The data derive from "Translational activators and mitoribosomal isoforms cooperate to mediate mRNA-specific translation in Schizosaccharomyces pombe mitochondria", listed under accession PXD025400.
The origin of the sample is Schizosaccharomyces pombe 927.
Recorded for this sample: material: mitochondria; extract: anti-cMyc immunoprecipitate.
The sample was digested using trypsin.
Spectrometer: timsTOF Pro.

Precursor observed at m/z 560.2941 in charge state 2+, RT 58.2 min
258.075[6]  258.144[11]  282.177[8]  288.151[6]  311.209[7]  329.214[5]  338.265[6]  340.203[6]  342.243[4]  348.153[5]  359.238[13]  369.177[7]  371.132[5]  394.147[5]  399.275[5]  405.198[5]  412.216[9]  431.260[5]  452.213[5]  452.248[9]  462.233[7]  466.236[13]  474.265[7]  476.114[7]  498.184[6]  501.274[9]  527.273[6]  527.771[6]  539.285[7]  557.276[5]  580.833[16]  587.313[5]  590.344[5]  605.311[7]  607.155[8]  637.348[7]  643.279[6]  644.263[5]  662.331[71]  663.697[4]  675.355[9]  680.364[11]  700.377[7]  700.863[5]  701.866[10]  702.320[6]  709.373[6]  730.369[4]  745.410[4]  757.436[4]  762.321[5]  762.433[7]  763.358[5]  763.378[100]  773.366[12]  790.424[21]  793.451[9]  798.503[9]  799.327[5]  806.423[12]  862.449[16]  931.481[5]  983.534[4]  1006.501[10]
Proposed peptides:
1) LGSVTGMDLAR: 0.99
Modifications: none
Molecular formula: C46H82N14O16S
Calculated monoisotopic mass: 1118.5754 Da
Error: -1.6 ppm
Intensity explained: 41%
Order taken from the database: G2-S3, L9-R11
Peak assignments: 359.238 = y3 | 474.265 = y4 | 605.311 = y5 | 662.331 = y6 | 763.378 = y7 | 862.449 = y8 | 1006.501 = y10 | 258.144 = b3 | 931.481 = y9-H2O | 466.236 = y9-H2O++